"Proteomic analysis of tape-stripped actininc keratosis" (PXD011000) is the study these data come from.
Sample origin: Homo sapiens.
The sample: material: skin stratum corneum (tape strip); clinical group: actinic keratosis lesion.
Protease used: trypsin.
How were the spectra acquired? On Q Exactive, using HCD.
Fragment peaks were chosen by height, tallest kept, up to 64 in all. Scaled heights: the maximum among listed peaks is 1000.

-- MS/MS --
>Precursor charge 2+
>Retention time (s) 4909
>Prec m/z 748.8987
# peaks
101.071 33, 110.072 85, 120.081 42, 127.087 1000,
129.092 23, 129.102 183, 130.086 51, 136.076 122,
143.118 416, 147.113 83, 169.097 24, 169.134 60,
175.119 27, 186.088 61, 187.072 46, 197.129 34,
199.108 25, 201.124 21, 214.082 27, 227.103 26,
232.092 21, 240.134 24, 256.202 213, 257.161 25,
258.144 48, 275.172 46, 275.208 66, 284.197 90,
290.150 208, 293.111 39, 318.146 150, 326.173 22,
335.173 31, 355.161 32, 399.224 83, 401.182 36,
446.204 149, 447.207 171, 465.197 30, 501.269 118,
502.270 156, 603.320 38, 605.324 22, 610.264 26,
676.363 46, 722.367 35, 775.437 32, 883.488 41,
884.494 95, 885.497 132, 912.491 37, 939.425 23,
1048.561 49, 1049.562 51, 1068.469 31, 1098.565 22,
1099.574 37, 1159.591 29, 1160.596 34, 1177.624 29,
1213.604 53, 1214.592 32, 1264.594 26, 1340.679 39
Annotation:
- 147.113: y(1)
- 275.208: y(2)
- 605.324: y(5)
- 676.363: y(6)
- 775.437: y(7)
- 912.491: y(8)
- 1098.565: y(9)
- 1213.604: y(10)
- 284.197: b(2)
- 399.224: b(3)
- 722.367: b(5)
- 129.102: y(1)-H2O
- 130.086: y(1)-NH3
- 143.118: a(1)
- 256.202: a(2)
- 110.072: H immonium
Sequence: [Carbamidomethyl]-ILDWHVANTDKK
Est. probability: 75%
Measured neutral mass: 1495.783 Da